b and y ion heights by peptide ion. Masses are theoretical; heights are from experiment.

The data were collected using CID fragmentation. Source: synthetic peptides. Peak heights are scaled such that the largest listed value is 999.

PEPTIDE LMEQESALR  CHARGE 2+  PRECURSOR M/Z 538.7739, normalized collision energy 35
175.119 57 = y1, 223.640 1 = y4^2+, 245.132 209 = b2, 288.161 102 = y5^2+, 288.203 102 = y2, 352.190 12 = y6^2+, 359.240 122 = y3, 374.174 91 = b3,
416.712 108 = y7^2+, 446.272 283 = y4, 482.232 188 = y8^2+, 502.233 69 = b4, 575.315 258 = y5, 631.276 88 = b5, 703.373 340 = y6, 718.308 34 = b6,
789.345 35 = b7, 832.416 999 = y7, 902.429 62 = b8, 963.456 61 = y8

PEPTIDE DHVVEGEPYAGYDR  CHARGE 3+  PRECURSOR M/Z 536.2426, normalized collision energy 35
175.119 5 = y1, 226.119 1 = b4^2+, 227.108 3 = y3^2+, 253.093 7 = b2, 290.146 12 = y2, 291.138 45 = y5^2+, 319.151 2 = b6^2+, 352.162 11 = b3,
372.669 3 = y6^2+, 383.672 80 = b7^2+, 421.196 999 = y7^2+, 432.198 107 = b8^2+, 451.230 34 = b4, 453.209 70 = y3, 485.717 4 = y8^2+, 510.231 465 = y4,
513.730 271 = b9^2+, 514.228 271 = y9^2+, 549.249 330 = b10^2+, 577.759 105 = b11^2+, 578.749 18 = y10^2+, 580.273 52 = b5, 581.268 238 = y5, 628.283 8 = y11^2+,
637.294 19 = b6, 659.291 33 = b12^2+, 716.804 11 = b13^2+, 744.331 47 = y6, 746.347 5 = y13^2+, 766.337 610 = b7, 841.384 115 = y7, 863.389 10 = b8,
970.427 1 = y8, 1026.453 36 = b9, 1027.448 19 = y9, 1097.490 1 = b10, 1154.511 1 = b11

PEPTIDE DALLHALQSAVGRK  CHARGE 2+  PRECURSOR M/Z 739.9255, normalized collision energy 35
300.155 228 = b3, 303.214 16 = y2, 360.235 129 = y3, 373.219 27 = y7^2+, 413.239 64 = b4, 459.304 128 = y4, 465.280 43 = y9^2+, 475.259 24 = b9^2+,
530.341 137 = y5, 533.809 700 = y10^2+, 550.298 429 = b5, 560.311 15 = b11^2+, 590.352 336 = y11^2+, 617.373 520 = y6, 621.336 559 = b6, 646.893 199 = y12^2+,
666.873 623 = b13^2+, 682.412 754 = y13^2+, 734.420 19 = b7, 745.432 117 = y7, 858.516 763 = y8, 862.478 281 = b8, 929.553 999 = y9, 949.510 122 = b9,
1020.547 98 = b10, 1066.612 772 = y10, 1119.616 191 = b11, 1176.637 55 = b12, 1179.696 154 = y11, 1292.780 13 = y12, 1332.738 69 = b13

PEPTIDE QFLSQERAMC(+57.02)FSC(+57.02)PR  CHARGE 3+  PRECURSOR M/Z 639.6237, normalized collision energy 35
216.605 28 = y3^2+, 260.121 32 = y4^2+, 272.172 133 = y2, 276.134 67 = b2, 333.655 137 = y5^2+, 389.218 106 = b3, 413.670 140 = y6^2+, 432.202 134 = y3,
445.230 27 = b7^2+, 479.191 125 = y7^2+, 480.749 28 = b8^2+, 519.234 297 = y4, 546.269 145 = b9^2+, 592.760 310 = y9^2+, 604.309 119 = b5, 626.284 80 = b10^2+,
657.281 434 = y10^2+, 666.303 310 = y5, 721.310 353 = y11^2+, 733.352 55 = b6, 743.334 42 = b12^2+, 764.826 737 = y12^2+, 821.368 999 = y13^2+, 823.350 48 = b13^2+,
826.333 320 = y6, 871.876 54 = b14^2+, 889.453 30 = b7, 894.903 54 = y14^2+, 957.374 75 = y7, 960.490 12 = b8, 1028.411 269 = y8, 1091.530 9 = b9